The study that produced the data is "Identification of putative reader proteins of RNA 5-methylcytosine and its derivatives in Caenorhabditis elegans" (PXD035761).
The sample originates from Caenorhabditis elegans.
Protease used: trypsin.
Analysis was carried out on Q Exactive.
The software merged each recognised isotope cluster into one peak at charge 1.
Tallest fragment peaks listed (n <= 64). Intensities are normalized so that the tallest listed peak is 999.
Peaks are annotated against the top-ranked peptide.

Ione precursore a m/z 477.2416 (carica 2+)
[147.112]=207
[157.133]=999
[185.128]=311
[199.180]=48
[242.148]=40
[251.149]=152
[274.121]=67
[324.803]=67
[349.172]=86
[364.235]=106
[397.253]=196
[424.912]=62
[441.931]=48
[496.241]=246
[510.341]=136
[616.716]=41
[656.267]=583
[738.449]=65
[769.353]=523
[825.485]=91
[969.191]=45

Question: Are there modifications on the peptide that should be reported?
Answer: Yes, list carbamidomethylation on C4.

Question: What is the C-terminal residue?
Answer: Lysine (K).

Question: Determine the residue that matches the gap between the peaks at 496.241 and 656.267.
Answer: A difference of 160.026 is observed; it matches cysteine (C) with carbamidomethylation, residue mass 160.031.

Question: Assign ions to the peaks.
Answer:
y1 147.112
a2 157.133
b2 185.128
internal IC(cam) 274.121
y3 349.172
y4 496.241
y5 656.267
y6 769.353

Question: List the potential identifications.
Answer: ALIC(cam)FSDK
Reliability: 0.99
Alternatives: none close

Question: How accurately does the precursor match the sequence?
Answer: The deviation from the calculated m/z of 477.2417 is -0.2 ppm.

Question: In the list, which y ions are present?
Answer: y1, y3, y4, y5 and y6.

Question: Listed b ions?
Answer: b2.

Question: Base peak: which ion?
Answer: The m/z 157.133 peak is a2, meaning the first 2 residues (AL), charge 1+, minus CO.